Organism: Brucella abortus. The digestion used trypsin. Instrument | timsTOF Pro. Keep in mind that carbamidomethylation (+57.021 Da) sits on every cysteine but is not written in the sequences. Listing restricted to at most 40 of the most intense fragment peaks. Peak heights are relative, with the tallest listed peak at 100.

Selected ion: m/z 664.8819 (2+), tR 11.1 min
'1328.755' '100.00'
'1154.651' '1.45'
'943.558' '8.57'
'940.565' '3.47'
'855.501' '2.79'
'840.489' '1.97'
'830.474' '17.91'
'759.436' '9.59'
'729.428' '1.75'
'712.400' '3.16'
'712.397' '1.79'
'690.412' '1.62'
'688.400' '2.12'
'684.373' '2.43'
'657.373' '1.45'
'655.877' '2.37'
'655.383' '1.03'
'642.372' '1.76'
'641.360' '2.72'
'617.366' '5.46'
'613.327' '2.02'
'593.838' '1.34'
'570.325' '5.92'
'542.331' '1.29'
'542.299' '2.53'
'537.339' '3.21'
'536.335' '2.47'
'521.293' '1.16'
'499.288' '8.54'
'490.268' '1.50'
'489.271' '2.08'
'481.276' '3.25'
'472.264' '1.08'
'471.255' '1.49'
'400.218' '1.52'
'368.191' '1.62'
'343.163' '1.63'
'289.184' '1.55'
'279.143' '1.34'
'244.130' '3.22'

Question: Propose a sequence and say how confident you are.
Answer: AADKLAAAKAEAAK
Confidence: almost certain, 99%

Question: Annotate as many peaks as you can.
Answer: 1328.755 [parent], 830.474 [y9], 759.436 [y8], 943.558 [y10], 499.288 [b5], 570.325 [b6], 617.366 [y6], 481.276 [b5-H2O], 712.400 [b8], 641.360 [b7], 536.335 [y11 2+], 655.877 [parent-H2O 2+], 688.400 [y7], 489.271 [y5], 840.489 [b9], 343.163 [internal-AEAA], 368.191 [b4-H2O], 289.184 [y3], 400.218 [y4-H2O], 471.255 [y5-H2O], 593.838 [y12 2+], 542.331 [a6]

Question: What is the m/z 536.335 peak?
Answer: The signal at m/z 536.335 is annotated y11 2+: the last 11 residues (KLAAAKAEAAK), charge 2+.

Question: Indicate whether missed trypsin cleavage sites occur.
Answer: After K4 and K9; 2 in total.

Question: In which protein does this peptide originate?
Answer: Large ribosomal subunit protein bL19 (rplS, Q57AY9), residues 128 to 141.